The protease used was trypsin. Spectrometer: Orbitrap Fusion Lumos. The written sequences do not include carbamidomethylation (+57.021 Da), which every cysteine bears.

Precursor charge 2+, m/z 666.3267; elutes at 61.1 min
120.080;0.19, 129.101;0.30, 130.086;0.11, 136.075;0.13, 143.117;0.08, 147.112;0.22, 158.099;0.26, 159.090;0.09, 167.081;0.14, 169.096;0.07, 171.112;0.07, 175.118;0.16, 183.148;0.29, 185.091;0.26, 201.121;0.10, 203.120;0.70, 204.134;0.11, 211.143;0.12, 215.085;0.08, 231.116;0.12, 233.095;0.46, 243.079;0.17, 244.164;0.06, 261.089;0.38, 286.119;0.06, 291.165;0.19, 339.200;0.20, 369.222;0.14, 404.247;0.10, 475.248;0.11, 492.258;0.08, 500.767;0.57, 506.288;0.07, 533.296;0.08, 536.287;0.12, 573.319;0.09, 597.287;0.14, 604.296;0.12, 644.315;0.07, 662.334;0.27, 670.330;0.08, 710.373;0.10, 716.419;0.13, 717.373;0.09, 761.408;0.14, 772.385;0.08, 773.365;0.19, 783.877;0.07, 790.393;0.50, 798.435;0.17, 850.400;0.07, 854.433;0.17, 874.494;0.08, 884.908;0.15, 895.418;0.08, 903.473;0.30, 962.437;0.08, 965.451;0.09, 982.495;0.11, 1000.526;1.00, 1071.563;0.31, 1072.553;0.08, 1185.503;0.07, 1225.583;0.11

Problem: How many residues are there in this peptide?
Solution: Number of residues: 12.

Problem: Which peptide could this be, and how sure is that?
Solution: EMAPLQEELSGK, probability 99%

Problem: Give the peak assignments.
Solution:
1000.526: y9
500.767: y9 2+
790.393: y7
233.095: a2
261.089: b2
1071.563: y10
129.101: y1-H2O
903.473: y8
183.148: int PL-CO
662.334: y6
147.112: y1
339.200: int PLQ
291.165: y3
773.365: y7-NH3
243.079: b2-H2O
597.287: int PLQEE
211.143: int PL
536.287: y10 2+
130.086: y1-NH3
204.134: y2
201.121: int LS
404.247: y4
710.373: int PLQEEL
533.296: y5
492.258: y9-NH3 2+
772.385: y7-H2O
644.315: y6-H2O
169.096: int AP

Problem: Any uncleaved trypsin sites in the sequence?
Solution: Zero.